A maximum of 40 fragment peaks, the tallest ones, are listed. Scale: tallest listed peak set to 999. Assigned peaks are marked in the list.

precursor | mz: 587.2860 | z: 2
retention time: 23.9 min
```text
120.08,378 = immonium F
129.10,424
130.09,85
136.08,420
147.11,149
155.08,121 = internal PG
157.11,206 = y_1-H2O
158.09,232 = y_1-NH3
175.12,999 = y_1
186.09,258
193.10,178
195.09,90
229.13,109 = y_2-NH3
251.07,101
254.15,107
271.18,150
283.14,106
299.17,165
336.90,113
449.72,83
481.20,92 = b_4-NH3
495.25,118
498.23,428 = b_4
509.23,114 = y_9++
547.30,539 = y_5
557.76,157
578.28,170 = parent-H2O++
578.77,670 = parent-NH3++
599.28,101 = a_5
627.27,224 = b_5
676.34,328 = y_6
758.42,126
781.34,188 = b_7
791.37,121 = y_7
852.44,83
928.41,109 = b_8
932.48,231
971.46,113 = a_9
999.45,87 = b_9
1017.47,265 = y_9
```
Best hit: RPEDEPGFAR 0.99
Elemental formula: C50H76N16O17
Error: +0.0 ppm
Intensity explained: 64%
Bond coverage: 7 of 9
Protein: AGC/RSK/P70 protein kinase (PTSG_12221, F2U8V2)
Location: 512-521
Protein's organism: Salpingoeca rosetta
Observed mass: 1172.557 Da

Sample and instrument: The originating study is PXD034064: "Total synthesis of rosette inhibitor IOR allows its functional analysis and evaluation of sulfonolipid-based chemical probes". Photoaffinity probe (7.5 µM) labelling with UV crosslinking, then click chemistry to biotin-TAMRA. Streptavidin enrichment with on-bead trypsin/Lys-C digestion, or in-gel digestion. Nano-LC on a 50 cm C18 column, DDA on Q Exactive Plus/HF. Proteins were cut into peptides with trypsin.